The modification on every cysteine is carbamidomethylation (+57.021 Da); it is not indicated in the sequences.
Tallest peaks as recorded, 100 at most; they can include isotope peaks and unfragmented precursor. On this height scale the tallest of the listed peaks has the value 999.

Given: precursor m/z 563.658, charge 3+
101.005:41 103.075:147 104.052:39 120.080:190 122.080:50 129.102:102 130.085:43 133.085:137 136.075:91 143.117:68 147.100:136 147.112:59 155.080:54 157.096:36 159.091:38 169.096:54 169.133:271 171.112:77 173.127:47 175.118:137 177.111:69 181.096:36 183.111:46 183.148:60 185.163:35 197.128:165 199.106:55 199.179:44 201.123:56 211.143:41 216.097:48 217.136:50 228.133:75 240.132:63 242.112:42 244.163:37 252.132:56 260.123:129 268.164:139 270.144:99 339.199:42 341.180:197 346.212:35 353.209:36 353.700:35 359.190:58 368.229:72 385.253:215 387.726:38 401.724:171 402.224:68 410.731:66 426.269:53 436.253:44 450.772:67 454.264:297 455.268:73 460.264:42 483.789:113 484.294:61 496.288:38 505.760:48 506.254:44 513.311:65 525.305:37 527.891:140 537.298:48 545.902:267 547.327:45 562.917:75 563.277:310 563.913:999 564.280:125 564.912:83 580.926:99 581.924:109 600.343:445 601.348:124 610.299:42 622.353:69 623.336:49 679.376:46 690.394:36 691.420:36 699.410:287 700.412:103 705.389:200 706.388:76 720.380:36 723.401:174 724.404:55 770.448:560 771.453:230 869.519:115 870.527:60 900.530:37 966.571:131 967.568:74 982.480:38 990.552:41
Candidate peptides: {"TPAAIPATPVAVSQPIR": "98%"}
Molecular formula: C76H129N21O22
Protein match: Afadin (AFDN, P55196)
Marked peaks: y7 (770.45), y5 (600.34), b5 (454.26), y6 (699.41), internal PV-CO (169.13), y7 13C (771.45), y3 (385.25), b8-H2O (705.39), b4 (341.18), b8 (723.40), internal PV (197.13), internal PVA (268.16), y1 (175.12), y9 (966.57), y5 13C (601.35), y8 (869.52), y9^2 (483.79), y6 13C (700.41), b3 (270.14), a2 (171.11), b8-H2O 13C (706.39), y9 13C (967.57), b5 13C (455.27), y3-NH3 (368.23), b7 (622.35), y4 (513.31), internal PAA (240.13), y9^2 13C (484.29), y8 13C (870.53), internal IP-CO (183.15), b3-H2O (252.13), b2 (199.11), b8 13C (724.40), internal PA (169.10), a5 (426.27), internal SQ (216.10), internal PATPVA (537.30), b5-H2O (436.25), internal QPI (339.20), b11 (990.55), internal IP (211.14), y4-NH3 (496.29), y10-H2O^2 (525.31), b2-H2O (181.10)

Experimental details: Source organism: Homo sapiens. Recorded for this sample: material: colorectal tissue, microdissected cells (FFPE); clinical group: adenoma. Digestion of the proteins employed trypsin. The data were collected using HCD fragmentation.